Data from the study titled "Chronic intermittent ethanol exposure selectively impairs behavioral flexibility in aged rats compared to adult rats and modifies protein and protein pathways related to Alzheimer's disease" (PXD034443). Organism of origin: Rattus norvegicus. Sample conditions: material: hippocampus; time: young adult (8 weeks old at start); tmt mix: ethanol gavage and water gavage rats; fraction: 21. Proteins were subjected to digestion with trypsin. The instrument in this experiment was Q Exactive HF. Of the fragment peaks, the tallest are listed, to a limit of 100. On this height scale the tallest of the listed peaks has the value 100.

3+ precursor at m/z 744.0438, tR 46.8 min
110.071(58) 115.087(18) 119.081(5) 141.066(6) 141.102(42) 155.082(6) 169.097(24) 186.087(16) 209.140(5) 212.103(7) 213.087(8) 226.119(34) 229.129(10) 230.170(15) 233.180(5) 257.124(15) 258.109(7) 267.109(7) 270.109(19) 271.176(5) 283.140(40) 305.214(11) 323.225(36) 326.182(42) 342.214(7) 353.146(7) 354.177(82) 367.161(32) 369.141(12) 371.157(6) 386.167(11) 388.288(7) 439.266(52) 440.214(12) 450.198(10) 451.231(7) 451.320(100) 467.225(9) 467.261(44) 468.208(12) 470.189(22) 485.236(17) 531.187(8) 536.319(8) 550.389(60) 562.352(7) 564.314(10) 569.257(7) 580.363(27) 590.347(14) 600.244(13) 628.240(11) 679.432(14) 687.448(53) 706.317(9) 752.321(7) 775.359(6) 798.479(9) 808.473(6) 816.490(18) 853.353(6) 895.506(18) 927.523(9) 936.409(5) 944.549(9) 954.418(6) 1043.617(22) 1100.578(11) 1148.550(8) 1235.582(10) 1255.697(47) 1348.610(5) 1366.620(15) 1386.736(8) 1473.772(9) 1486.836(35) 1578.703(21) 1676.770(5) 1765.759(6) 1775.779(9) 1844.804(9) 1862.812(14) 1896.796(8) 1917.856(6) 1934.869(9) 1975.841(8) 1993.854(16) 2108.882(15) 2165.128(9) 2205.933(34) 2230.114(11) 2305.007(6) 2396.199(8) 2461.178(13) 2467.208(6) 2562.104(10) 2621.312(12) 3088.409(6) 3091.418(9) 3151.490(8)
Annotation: b2 at 258.11 | whole tag at 305.21 | b3-NH3 at 369.14 | b3 at 386.17 | y1 at 451.32 | b4-H2O at 467.23 | b4-NH3 at 468.21 | b4 at 485.24 | y2-H2O at 562.35 | y2 at 580.36 | y3 at 679.43 | y4 at 808.47 | y5 at 895.51 | b9-H2O at 936.41 | b9 at 954.42 | parent at 2230.11
Top candidate: QEQVPGEADPQGVSEVEK(tmtpro) (almost certain)
Modifications: a TMTpro tag on K18; Chemical formula: C88[13C]7H153N23[15N]2O36; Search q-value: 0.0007